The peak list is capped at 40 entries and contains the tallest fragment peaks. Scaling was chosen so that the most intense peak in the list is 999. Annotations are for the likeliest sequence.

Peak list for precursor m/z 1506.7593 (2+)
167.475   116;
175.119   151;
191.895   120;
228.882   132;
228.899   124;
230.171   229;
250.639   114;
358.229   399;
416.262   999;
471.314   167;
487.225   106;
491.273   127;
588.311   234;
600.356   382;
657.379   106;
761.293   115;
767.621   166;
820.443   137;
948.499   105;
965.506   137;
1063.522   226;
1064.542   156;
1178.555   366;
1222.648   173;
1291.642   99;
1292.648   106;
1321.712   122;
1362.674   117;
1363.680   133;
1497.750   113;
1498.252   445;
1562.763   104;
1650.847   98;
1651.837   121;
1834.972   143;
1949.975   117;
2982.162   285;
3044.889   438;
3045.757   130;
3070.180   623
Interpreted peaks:
y1 +R	175.119
y4 +GIA	416.262
y6 +GD	588.311
y9 +TYI	965.506
y12 +GTV	1222.648
y13 +V	1321.712
y16 +AEE	1650.847
y18 +LA	1834.972
y19 +D	1949.975
b1 +[+229.1629]-Q	358.229
b2 +L	471.314
b3 +E	600.356
b4 +G	657.379
b5 +Y	820.443
b6 +Q	948.499
b7 +D	1063.522
b8 +D	1178.555
b9 +L	1291.642
b10 +A	1362.674
b12 +AE	1562.763
prec-18^2	1497.750
prec-17^2	1498.252
whole tag	230.171
b9+i	1292.648
b10+i	1363.680
y16+i	1651.837
Match: [+229.1629]-QLEGYQDDLAAEEVGTVTYIGDGIAR, probability 99%
PTMs: a TMT 6/10/11-plex tag on the N-terminus | Calculated monoisotopic mass: 3011.4927 Da | Precursor mass error: +3.8 ppm | Share of listed intensity explained: 67% | Cleavages seen: 17 of 25 | Source protein: ATP synthase subunit alpha (atpA, A0AAP8J1P8) | Protein positions: 15-40 | Species: Lacticaseibacillus rhamnosus | Order not shown by the fragments: A11-E12, G15-V17, T18-I20, G21-D22, G23-A25

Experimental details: Sample from Lacticaseibacillus rhamnosus. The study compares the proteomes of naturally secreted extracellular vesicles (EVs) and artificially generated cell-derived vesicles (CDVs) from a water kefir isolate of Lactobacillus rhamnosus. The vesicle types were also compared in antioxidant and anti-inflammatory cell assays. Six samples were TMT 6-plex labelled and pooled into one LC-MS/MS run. Sample details: strain: BS-Pro-8 (KCTC 15876BP); material: bacterial vesicles (extracellular vesicles and cell-derived vesicles, pooled); method: TMT 6-plex, nano-LC C18, Orbitrap Exploris 480; tmt channels: extracellular vesicles and cell-derived vesicles. Enzyme: trypsin. The peptide ions were fragmented by HCD.